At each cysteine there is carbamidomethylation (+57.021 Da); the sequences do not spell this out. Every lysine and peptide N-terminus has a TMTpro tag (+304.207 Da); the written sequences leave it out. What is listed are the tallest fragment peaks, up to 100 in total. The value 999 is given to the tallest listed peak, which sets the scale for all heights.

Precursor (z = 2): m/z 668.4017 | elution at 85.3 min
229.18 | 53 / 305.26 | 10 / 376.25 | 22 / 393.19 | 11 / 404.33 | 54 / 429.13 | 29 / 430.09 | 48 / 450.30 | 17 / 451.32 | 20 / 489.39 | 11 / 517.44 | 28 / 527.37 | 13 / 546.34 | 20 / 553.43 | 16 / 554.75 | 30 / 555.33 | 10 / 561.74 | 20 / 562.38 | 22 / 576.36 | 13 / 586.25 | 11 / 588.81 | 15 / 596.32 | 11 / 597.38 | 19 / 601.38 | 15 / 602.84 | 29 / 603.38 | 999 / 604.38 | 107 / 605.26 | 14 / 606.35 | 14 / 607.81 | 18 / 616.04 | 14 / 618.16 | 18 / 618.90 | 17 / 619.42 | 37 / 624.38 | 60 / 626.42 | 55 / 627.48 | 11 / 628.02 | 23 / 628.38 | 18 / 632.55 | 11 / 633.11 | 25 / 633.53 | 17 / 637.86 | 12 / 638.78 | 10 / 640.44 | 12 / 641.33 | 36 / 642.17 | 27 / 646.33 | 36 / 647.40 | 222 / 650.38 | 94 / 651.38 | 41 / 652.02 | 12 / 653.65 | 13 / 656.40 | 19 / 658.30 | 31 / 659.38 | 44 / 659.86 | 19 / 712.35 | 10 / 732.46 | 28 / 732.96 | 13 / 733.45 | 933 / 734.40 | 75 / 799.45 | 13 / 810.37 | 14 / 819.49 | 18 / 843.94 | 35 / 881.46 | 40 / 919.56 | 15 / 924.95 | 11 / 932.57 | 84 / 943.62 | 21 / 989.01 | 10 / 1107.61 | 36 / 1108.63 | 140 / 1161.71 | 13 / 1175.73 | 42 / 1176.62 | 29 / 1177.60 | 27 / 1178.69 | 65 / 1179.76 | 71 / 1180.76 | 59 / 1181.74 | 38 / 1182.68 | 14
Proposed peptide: VLTDPLFAR (probable, 95%)
Modifications: only the fixed ones
Calculated monoisotopic mass: 1334.7883 Da
Error: +0.4 ppm
Backbone bonds with an ion: 4 of 8
Peak assignments: 229.18 [y2-NH3], 404.33 [b1], 517.44 [b2], 603.38 [y5], 604.38 [y5 isotope], 659.38 [parent-H2O++], 733.45 [b4], 734.40 [b4 isotope], 932.57 [y8], 943.62 [b6]

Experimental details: The analysed material came from Streptomyces formicae. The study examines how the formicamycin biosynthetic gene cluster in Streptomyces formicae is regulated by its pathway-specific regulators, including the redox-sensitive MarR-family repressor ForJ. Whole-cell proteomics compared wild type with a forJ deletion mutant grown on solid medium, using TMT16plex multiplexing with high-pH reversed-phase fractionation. The sample: material: whole-cell biomass; medium: SFM agar; time: 5 days growth. Proteins were proteolysed with trypsin. Spectra from Orbitrap Eclipse, fragmentation method CID. MS2 resolution: low (0.5 m/z tolerance).